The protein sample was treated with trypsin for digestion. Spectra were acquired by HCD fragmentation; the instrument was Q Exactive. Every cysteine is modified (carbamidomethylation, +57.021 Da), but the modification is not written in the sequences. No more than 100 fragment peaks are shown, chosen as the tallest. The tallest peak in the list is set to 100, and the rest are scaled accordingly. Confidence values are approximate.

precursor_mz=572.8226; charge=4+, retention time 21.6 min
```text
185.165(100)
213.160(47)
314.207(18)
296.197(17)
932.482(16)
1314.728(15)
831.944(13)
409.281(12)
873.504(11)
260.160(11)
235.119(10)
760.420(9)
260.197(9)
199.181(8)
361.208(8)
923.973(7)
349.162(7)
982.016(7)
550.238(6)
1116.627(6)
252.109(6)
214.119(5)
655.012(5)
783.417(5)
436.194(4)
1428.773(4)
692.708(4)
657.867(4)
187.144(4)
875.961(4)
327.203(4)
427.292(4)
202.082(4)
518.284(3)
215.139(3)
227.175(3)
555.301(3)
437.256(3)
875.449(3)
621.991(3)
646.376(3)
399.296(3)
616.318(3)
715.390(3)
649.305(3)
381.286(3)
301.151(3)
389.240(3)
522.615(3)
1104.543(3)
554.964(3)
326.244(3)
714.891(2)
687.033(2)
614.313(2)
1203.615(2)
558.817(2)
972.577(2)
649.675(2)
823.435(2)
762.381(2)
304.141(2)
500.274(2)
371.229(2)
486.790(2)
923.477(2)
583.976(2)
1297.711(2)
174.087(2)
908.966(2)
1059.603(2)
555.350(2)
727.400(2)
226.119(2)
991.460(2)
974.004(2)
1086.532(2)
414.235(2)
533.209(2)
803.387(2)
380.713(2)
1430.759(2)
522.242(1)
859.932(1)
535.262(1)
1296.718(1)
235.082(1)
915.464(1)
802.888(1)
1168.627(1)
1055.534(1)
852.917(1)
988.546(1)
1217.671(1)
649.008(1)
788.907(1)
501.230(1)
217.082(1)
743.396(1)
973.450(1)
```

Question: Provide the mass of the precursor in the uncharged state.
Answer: A neutral mass of 2287.261 Da follows from (m/z − 1.00728) × 4.

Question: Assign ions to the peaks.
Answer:
- y2 +LK, 260.197
- y3 +E, 389.240
- y4 +E, 518.284
- y5 +K, 646.376
- y6 +N, 760.420
- y6^2, 380.713
- y7 +L, 873.504
- y7^2, 437.256
- y8 +V, 972.577
- y8^2, 486.790
- y9 +S, 1059.603
- y10 +G, 1116.627
- y10^2, 558.817
- y11 +T, 1217.671
- y12 +P, 1314.728
- y12^2, 657.867
- y13 +N, 1428.773
- y13^2, 714.891
- y14^2 +H, 783.417
- y14^3, 522.615
- y15^2 +P, 831.944
- y15^3, 554.964
- y16^3 +S, 583.976
- y17^2 +N, 932.482
- y17^3, 621.991
- y18^2 +V, 982.016
- y18^3, 655.012
- y19^3 +I, 692.708
- b2 +VI, 213.160
- b3 +I, 326.244
- y3-H2O, 371.229
- y4-H2O, 500.274
- y6-NH3, 743.396
- y12-H2O, 1296.718
- y12-NH3, 1297.711
- y15-NH3^2, 823.435
- y17-H2O^2, 923.477
- y17-NH3^2, 923.973
- a2, 185.165
- internal-NS-CO, 174.087
- internal-II-CO, 199.181
- internal-NS, 202.082
- internal-VN, 214.119
- internal-II, 227.175
- internal-PH, 235.119
- internal-HN, 252.109
- internal-VNS, 301.151
- internal-IVN, 327.203
- internal-PHN, 349.162
- internal-IVNS, 414.235
- internal-NSPH, 436.194
- internal-NKEE, 501.230
- y15^3 iso1, 555.301
- y13^2 iso1, 715.390

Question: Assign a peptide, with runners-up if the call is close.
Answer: VIIVNSPHNPTGSVLNKEELK
Probability correct: 99%

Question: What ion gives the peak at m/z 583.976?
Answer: Ion: y16^3. m/z: 583.976. Corresponds to the last 16 residues (SPHNPTGSVLNKEELK), charge 3+.

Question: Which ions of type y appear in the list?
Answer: y2, y3, y4, y5, y6, y7, y8, y9, y10, y11, y12, y13, y14, y15, y16, y17, y18 and y19.

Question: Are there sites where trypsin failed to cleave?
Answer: 1 missed: after K17.

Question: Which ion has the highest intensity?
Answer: The peak at m/z 185.165 is the ion a2, which here means the first 2 residues (VI), charge 1+, minus CO.